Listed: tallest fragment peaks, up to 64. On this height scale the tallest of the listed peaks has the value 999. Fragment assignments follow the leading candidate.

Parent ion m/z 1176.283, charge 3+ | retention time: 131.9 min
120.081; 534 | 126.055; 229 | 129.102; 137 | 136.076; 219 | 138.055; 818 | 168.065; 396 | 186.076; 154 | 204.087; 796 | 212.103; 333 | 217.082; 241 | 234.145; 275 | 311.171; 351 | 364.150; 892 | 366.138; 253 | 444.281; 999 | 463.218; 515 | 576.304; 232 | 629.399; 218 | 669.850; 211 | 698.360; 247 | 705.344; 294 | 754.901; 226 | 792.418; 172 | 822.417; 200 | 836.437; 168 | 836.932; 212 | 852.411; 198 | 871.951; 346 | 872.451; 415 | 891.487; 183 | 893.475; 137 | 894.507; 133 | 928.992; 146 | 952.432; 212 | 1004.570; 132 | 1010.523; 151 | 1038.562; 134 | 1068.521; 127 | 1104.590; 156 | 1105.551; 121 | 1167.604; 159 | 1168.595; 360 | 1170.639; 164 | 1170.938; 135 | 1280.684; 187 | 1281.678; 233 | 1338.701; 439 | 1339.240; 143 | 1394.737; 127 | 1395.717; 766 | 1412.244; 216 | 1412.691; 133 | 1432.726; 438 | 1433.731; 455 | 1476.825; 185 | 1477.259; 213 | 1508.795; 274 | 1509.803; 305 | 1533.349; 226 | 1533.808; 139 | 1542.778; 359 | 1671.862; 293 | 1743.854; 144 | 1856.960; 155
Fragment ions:
y2 +SK	234.145
y4 +PL	444.281
y6 +GK	629.399
y8 +HQ	894.507
y10 +NC(+57.02)	1168.595
y11 +I	1281.678
y12 +G	1338.701
y12^2	669.850
y13 +G	1395.717
y13^2	698.360
y14 +I	1508.795
y14^2	754.901
y15 +Y	1671.862
y15^2	836.437
b2 +TD	217.082
b3 +F	364.150
b4 +V	463.218
b5 +L	576.304
b6 +E	705.344
b7 +F	852.411
b9 +PR	1105.551
b12 +PVM	1432.726
b14^2 +PN	822.417
b15^2 +V	871.951
y1-H2O	129.102
y23-H2O^2	1280.684
internal PN	212.103
internal PNV	311.171
immonium F	120.081
immonium Y	136.076
y15^2 iso1	836.932
b15^2 iso1	872.451
b12 iso1	1433.731
y14 iso1	1509.803
Top candidate: TDFVLEFPRPVMPNVIYIGGINC(+57.02)HQGKPLSK (near certain)
PTMs: carbamidomethylation on C23
Molecular formula: C161H252N42O43S2
Calculated monoisotopic mass: 3525.8265 Da
Matched intensity: 63%
Species: Mus musculus
Stretches of unproven order: T1-D2, P8-R9, P10-M12, P13-N14, N22-C23, H24-Q25, G26-K27, P28-L29, S30-K31

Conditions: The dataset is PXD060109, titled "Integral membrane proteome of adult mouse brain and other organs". The sample originates from Mus musculus. Conditions of this sample: genotype: wild type; material: kidney; extract: integral membrane fraction (carbonate-extracted); time: adult. The digesting enzyme was trypsin.